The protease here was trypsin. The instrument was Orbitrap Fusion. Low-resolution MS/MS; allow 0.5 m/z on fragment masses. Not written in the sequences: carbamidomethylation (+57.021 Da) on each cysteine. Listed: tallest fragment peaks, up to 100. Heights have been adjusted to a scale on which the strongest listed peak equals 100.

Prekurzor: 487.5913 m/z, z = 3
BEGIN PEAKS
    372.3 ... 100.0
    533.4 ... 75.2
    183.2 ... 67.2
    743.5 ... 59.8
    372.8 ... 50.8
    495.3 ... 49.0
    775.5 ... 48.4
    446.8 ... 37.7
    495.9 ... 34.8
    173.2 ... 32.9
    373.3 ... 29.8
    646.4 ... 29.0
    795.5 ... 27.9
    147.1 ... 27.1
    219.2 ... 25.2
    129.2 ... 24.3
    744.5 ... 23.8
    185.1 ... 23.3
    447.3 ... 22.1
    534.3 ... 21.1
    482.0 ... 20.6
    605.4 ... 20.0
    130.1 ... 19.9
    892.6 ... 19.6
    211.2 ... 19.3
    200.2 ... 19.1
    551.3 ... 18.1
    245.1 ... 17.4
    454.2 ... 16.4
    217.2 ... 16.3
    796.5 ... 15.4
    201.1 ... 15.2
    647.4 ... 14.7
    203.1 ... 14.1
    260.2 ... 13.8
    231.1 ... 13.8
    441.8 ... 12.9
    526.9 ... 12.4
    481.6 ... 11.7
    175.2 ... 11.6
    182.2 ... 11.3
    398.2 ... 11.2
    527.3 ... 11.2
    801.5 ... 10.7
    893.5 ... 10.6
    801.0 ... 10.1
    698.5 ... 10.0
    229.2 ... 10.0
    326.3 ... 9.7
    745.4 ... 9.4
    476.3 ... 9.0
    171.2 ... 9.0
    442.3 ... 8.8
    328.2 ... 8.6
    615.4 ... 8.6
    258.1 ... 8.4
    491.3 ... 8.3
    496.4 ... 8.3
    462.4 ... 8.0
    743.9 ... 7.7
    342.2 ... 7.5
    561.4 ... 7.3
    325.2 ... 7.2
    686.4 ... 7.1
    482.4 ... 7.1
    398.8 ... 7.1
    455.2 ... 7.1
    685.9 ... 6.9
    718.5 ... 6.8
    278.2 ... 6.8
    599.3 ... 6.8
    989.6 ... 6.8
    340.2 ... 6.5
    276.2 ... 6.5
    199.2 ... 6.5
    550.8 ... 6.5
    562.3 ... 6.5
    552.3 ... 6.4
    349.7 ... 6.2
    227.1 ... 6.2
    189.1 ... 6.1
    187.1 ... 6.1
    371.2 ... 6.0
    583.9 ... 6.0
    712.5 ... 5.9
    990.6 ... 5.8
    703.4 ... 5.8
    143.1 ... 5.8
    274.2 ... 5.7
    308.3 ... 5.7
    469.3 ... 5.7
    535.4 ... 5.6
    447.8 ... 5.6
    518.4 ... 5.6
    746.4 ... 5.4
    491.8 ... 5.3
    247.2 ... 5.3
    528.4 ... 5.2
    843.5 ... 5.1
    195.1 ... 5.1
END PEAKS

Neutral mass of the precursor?
1459.752 Da, where the mass equals 3 times (m/z − 1.00728).

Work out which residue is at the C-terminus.
Lysine (K).

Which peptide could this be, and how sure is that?
1. QVDEPPPHVALMK [high]

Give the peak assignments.
129.2 is y1-H2O, 147.1 is y1, 200.2 is a2, 211.2 is b2-NH3, 278.2 is y2, 326.3 is b3-NH3, 349.7 is y6++, 398.2 is y7++, 446.8 is y8++, 454.2 is b4-H2O, 462.4 is y4, 482.0 is prec-H2O+++, 495.3 is y9++, 561.4 is y5, 698.5 is y6, 795.5 is y7, 796.5 is y7 M+1, 892.6 is y8, 893.5 is y8 M+1, 989.6 is y9

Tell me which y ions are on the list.
y1, y2, y4, y5, y6, y7, y8 and y9.

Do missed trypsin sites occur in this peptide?
Count: 0.

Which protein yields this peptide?
Threonine--tRNA ligase (thrS, A9A2B1), residues 196 to 208.